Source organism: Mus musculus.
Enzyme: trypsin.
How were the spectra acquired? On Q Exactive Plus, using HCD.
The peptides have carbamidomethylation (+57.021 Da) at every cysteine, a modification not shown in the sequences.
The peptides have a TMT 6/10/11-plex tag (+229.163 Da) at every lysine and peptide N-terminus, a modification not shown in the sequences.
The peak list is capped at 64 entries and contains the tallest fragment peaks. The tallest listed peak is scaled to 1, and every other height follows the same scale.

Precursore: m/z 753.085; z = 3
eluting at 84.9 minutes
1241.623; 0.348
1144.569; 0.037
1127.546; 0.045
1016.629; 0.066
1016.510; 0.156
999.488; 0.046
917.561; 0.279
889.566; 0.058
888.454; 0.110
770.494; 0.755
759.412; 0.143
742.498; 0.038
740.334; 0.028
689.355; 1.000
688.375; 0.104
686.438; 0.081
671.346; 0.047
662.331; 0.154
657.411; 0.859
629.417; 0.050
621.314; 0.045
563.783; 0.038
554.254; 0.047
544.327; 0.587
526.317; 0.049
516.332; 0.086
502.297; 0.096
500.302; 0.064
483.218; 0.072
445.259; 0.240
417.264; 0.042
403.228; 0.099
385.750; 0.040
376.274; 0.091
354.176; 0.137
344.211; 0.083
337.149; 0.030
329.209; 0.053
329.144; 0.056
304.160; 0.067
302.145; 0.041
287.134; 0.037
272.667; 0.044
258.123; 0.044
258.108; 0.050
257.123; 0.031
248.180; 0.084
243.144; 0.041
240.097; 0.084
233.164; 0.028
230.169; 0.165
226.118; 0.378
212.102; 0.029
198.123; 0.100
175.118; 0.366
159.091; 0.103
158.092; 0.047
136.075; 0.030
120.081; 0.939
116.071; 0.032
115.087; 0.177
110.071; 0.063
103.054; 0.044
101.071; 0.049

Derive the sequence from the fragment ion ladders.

The precursor is at m/z 753.085, its charge is 3+, and its neutral mass is 2256.233 Da.

y series, reading in from the C-terminus, initial value water plus a proton (19.018):
y1 175.118: +156.100 = R
y2 304.160: +129.042 = E
y3 403.228: +99.068 = V
y4 502.297: +99.069 = V
y5 688.375: +186.078 = W
y6 759.412: +71.037 = A
y7 888.454: +129.042 = E
y8 1016.510: +128.056 = Q
y9 1144.569: +128.059 = Q
y10 1241.623: +97.054 = P
MH+ - last y ion: 1015.62 = an unresolved gap

b series read N-terminus first; origin at a proton (1.007):
b1 344.211: +343.204 = N with the terminal +229.16
b2 445.259: +101.048 = T
b3 544.327: +99.068 = V
b4 657.411: +113.084 = L/I
b5 770.494: +113.083 = L/I
b6 917.561: +147.067 = F
b7 1016.629: +99.068 = V

The peptide in the match is NTVILFVPQQEAWVVER, at 2256.247 Da by calculation. The ladders do not distinguish L from I.

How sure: 0.99
Labelled peaks: 101.07: imm(Q); 120.08: imm(F); 158.09: y1-NH3+; 159.09: imm(W); 175.12: y1+; 198.12: int. PQ-CO; 226.12: int. PQ; 230.17: cleaved tag; 240.10: int. QE-H2O; 257.12: int. QQ; 258.11: int. QE; 258.12: int. AW; 287.13: y2-NH3+; 304.16: y2+; 329.14: int. QEA; 344.21: b1+; 354.18: int. PQQ; 403.23: y3+; 417.26: a2+; 445.26: b2+; 483.22: int. PQQE; 502.30: y4+; 516.33: a3+; 526.32: b3-H2O+; 544.33: b3+; 554.25: int. PQQEA; 563.78: y9-H2O++; 621.31: y10++; 629.42: a4+; 657.41: b4+; 662.33: y11-NH3++; 671.35: y5-NH3+; 688.38: y5+; 740.33: int. PQQEAW; 742.50: a5+; 759.41: y6+; 770.49: b5+; 888.45: y7+; 889.57: a6+; 917.56: b6+; 999.49: y8-NH3+; 1016.51: y8+; 1016.63: b7+; 1127.55: y9-NH3+; 1144.57: y9+; 1241.62: y10+